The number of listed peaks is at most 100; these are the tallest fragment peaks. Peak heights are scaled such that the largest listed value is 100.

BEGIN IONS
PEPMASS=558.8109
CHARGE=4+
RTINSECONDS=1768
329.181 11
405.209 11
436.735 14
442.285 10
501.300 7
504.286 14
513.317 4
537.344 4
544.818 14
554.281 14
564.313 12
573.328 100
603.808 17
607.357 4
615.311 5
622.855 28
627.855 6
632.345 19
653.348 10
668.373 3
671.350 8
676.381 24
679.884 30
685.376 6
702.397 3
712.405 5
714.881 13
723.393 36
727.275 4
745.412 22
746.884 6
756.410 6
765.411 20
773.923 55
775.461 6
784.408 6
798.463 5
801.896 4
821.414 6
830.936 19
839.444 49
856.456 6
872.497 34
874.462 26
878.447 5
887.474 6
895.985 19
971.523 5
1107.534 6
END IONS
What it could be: {"NTLLIMTSNVGSSVIEKGGRR": "very high, 99%"}
Modified residues: none | Monoisotopic mass: 2231.2056 Da | Backbone bonds with an ion: 11 of 20 | Neutral mass: 2231.214 Da | Order not fixed by the main ion series: N1-L3, S13-I15, E16-R21
Annotated peaks:
ion	m/z
y6	702.40
y9++	501.30
y10++	544.82
y11++	573.33
y12++	622.86
y13++	679.88
y14++	723.39
y15++	773.92
y16++	839.44
y17++	895.99
b3	329.18
b8	874.46
y6-NH3	685.38
y7-NH3	798.46
y11-H2O++	564.31
y14-NH3++	714.88
y15-NH3++	765.41
y16-NH3++	830.94
y17-NH3++	887.47
b5-H2O	537.34
b6-H2O	668.37
b8-H2O	856.46

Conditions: Sample source (organism): Arabidopsis thaliana. Conditions of this sample: material: rosette leaf, StrepTactin affinity eluate. Digestion: trypsin. Analysis was carried out on Q Exactive.